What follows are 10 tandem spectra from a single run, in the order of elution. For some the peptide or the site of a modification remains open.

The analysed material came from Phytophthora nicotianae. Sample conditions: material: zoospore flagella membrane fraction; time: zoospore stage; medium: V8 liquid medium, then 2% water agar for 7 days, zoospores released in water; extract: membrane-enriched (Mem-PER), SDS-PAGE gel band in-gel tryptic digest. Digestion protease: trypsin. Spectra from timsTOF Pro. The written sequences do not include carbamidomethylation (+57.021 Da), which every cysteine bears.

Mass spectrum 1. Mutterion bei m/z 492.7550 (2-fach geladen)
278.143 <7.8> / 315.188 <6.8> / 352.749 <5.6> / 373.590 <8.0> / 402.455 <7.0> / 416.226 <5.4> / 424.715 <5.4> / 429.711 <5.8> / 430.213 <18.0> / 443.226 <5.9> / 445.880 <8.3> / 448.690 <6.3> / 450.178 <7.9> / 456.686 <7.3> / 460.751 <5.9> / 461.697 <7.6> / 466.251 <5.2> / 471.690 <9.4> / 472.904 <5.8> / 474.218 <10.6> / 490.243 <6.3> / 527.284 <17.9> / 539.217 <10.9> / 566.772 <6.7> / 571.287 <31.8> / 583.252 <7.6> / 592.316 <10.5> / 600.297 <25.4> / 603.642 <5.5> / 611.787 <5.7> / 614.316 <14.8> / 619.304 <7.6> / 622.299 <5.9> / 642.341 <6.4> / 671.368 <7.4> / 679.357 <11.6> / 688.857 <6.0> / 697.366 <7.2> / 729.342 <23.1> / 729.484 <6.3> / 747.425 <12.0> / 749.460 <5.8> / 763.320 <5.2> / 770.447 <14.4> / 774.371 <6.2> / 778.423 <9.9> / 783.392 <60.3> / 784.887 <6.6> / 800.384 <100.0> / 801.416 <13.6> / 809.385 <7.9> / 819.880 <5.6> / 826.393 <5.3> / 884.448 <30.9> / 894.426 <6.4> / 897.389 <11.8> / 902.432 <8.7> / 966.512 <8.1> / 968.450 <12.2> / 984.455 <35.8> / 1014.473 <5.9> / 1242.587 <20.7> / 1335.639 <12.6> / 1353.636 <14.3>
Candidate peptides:
#1 AIADSPPDAK | 85%
Bonds covered: 4 of 9 | Protein's organism: Phytophthora nicotianae
Peak annotations: {"y5": 527.284, "y6": 614.316, "y7": 729.342, "y8": 800.384}

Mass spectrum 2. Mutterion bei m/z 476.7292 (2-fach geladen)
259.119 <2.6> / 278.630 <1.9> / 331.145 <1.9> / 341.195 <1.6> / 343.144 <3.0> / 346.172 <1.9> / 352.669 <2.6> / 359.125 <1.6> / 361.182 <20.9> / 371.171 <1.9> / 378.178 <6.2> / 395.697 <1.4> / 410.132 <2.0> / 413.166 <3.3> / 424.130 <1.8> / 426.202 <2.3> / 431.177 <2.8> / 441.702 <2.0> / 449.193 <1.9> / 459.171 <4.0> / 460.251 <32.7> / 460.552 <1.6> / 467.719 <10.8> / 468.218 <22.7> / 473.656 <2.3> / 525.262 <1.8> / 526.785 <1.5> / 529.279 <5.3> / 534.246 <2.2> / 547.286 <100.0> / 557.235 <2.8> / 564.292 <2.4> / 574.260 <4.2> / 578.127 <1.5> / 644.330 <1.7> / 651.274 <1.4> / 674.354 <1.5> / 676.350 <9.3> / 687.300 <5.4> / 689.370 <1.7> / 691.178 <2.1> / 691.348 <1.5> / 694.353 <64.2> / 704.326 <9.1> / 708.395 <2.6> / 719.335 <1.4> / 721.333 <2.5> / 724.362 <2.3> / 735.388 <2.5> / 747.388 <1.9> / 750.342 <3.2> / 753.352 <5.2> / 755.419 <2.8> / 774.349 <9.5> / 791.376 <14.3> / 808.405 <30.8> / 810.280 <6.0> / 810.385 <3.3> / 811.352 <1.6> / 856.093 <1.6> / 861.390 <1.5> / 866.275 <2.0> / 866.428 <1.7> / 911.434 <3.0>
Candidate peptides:
#1 GSNFSVGER | 95%
Bonds covered: 5 of 8
Peak annotations: {"y3": 361.182, "y4": 460.251, "y5": 547.286, "y6": 694.353, "y7": 808.405, "y5-H2O": 529.279, "y6-H2O": 676.350, "y7-NH3": 791.376, "y7-H2O^2+": 395.697, "b6-H2O": 574.260, "prec-H2O^2+": 467.719, "prec-NH3^2+": 468.218}

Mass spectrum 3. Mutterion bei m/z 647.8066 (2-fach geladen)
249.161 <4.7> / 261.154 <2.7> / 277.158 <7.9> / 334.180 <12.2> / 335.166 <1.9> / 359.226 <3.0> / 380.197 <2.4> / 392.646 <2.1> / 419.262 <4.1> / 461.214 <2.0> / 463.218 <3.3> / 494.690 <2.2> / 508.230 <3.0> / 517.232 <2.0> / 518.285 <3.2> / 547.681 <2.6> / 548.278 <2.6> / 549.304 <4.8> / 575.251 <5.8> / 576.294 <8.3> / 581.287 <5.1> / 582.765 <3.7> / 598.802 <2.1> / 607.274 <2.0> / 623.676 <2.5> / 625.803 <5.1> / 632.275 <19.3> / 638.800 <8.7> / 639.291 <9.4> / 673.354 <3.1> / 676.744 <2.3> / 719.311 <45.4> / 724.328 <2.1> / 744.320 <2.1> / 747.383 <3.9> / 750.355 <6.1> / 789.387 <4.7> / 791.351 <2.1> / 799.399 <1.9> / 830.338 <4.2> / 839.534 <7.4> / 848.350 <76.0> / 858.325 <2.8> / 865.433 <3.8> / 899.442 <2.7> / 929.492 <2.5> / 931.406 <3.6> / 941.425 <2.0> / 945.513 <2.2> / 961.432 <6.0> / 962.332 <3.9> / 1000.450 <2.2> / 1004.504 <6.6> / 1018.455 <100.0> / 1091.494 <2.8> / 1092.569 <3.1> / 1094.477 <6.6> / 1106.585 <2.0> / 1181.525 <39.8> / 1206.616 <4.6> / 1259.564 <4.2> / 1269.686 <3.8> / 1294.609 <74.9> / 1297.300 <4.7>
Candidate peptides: not identified

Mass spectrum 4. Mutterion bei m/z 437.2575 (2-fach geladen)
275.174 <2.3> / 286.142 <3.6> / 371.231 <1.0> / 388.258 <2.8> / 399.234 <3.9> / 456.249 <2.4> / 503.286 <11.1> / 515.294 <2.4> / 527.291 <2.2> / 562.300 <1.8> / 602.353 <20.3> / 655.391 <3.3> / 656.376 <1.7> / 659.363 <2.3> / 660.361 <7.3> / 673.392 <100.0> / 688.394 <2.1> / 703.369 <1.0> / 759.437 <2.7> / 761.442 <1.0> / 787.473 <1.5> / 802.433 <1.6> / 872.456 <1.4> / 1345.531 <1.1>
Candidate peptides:
#1 SIAVDIQK | 95%
Bonds covered: 5 of 7
Peak annotations: {"y2": 275.174, "y3": 388.258, "y4": 503.286, "y5": 602.353, "y6": 673.392, "b4": 371.231, "internal-AVD": 286.142, "internal-VDIQ": 456.249}

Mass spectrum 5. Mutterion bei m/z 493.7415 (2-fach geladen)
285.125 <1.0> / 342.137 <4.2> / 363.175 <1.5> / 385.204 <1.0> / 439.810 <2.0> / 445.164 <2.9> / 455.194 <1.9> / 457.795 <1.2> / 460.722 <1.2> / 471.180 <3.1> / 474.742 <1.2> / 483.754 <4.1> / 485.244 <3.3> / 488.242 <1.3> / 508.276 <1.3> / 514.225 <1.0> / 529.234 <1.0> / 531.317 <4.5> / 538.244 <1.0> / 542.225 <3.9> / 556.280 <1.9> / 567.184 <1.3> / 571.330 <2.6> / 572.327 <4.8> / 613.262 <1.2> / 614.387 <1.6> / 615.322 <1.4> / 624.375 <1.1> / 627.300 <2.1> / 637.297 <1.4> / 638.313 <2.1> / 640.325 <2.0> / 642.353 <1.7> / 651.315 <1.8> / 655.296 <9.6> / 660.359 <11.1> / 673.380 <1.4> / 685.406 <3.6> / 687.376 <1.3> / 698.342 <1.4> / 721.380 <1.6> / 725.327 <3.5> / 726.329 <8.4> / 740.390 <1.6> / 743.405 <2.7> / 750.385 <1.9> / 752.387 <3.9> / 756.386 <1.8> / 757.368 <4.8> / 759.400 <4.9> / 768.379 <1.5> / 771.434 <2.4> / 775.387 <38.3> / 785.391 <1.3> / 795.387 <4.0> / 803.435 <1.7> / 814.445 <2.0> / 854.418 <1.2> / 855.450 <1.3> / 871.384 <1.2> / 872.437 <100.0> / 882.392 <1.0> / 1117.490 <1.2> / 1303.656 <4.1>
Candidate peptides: no peptide assigned
Several fragments fit a peptide of similar m/z: LPDEEALAK, 2+, precursor 493.27. Ions: y5 531.317, b6 655.296, y6 660.359, b7 768.379, y7 775.387, y8 872.437

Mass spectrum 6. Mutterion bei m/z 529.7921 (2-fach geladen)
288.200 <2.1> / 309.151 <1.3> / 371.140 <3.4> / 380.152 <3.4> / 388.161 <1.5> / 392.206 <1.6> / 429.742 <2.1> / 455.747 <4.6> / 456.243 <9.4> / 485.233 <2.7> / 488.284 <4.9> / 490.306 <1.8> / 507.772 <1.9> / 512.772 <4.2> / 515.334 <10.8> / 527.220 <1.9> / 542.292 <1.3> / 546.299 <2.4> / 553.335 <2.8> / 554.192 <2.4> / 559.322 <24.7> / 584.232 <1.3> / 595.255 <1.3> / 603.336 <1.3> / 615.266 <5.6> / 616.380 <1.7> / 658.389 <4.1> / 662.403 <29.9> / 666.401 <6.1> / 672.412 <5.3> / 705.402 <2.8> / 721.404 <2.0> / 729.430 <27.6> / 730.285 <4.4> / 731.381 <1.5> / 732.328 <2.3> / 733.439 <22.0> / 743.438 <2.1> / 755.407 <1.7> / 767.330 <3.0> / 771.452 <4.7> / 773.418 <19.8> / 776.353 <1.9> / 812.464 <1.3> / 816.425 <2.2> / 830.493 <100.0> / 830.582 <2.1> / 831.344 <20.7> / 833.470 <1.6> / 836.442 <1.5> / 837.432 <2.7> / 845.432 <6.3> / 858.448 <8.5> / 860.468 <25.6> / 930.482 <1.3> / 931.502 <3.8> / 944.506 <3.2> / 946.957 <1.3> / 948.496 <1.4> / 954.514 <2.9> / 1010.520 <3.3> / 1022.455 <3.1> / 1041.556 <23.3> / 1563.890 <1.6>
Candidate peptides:
#1 NNPAFVQLR | 95%
Bonds covered: 4 of 8
Peak annotations: {"y4": 515.334, "y5": 662.403, "y6": 733.439, "y7": 830.493}

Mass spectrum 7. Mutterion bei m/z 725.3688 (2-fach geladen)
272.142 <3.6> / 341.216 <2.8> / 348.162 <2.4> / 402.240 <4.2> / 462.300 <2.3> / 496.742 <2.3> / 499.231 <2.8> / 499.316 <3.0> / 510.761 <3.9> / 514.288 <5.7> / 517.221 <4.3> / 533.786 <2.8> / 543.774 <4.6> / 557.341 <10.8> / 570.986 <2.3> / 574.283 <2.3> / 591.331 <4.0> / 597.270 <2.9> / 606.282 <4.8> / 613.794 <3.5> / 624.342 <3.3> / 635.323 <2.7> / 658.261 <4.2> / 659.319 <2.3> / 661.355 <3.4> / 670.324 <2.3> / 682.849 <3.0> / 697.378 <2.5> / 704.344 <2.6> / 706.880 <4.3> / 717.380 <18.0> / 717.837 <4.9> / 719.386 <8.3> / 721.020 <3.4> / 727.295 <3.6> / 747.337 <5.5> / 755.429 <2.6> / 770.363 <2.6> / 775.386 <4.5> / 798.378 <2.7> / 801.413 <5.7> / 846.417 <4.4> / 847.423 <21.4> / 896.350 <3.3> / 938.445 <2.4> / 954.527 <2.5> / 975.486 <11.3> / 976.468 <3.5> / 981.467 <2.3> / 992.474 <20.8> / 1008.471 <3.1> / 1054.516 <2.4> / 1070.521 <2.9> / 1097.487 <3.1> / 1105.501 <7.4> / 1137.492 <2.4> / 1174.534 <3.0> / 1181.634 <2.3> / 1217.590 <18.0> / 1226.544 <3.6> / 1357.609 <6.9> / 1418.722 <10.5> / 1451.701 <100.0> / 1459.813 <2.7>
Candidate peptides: unassigned

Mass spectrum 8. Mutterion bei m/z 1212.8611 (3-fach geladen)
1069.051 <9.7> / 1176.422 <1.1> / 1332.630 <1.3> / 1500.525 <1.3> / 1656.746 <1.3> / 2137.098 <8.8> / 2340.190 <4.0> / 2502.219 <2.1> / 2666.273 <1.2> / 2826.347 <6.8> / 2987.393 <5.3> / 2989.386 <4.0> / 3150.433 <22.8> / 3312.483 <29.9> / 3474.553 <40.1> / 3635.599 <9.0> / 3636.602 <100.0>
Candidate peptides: unknown

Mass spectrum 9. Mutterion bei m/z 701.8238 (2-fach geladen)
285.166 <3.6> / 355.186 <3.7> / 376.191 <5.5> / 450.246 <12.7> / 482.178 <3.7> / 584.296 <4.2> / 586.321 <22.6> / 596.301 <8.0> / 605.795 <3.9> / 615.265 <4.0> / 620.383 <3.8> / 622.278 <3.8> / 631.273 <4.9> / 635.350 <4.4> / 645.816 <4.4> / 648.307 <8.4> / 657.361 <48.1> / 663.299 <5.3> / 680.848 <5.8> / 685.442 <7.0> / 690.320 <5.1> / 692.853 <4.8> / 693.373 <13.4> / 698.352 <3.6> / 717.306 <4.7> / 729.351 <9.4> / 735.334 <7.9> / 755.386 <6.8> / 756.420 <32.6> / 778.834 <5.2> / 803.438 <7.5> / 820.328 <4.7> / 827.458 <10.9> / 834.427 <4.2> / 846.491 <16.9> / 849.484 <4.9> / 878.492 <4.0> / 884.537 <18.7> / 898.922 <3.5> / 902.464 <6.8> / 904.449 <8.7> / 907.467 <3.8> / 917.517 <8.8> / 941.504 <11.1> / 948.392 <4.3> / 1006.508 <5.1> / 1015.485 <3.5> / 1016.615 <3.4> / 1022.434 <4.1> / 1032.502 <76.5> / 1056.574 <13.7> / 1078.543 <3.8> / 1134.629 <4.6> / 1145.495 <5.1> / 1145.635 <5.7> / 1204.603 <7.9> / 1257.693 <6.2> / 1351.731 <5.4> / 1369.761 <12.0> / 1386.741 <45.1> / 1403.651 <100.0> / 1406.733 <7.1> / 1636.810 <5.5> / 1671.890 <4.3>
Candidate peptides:
#1 GGEQEFGTFFQR | 60%
Peak annotations: {"y3": 450.246, "y5": 698.352, "y6": 755.386, "y7": 902.464, "y2-H2O": 285.166}

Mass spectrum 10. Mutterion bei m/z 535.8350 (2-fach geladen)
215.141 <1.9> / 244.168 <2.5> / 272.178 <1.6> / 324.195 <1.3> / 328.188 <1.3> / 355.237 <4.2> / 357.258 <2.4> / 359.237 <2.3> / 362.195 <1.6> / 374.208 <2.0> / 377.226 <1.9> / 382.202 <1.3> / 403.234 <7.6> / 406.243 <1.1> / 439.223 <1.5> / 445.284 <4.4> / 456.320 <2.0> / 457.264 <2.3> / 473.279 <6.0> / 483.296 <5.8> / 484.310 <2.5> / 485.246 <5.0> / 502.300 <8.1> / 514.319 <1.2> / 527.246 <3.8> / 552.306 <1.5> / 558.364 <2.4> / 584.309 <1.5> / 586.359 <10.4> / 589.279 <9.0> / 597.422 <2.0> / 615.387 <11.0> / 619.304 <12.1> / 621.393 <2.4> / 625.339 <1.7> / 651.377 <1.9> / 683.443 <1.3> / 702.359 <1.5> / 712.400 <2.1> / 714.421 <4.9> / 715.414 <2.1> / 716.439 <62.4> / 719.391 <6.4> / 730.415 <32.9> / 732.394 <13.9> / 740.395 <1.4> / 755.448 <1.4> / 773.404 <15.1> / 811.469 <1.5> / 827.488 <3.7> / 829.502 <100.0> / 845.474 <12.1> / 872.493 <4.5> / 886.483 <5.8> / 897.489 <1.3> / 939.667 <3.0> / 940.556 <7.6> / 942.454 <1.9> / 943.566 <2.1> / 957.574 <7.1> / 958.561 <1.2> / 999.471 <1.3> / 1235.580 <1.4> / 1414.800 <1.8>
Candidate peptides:
#1 LQLPYVLPK | 70%
Peak annotations: {"y2": 244.168, "y4": 456.320, "y6": 716.439, "y7": 829.502, "y8": 957.574, "b3": 355.237, "b6": 714.421, "b7": 827.488, "y8-NH3": 940.556, "internal-LPY": 374.208, "internal-LPYV": 473.279}
Probably mixed in: EIVDLVLDR, 2+, precursor 536.31. Ions: y3 403.234, y4 502.300, y5 615.387, y6 730.415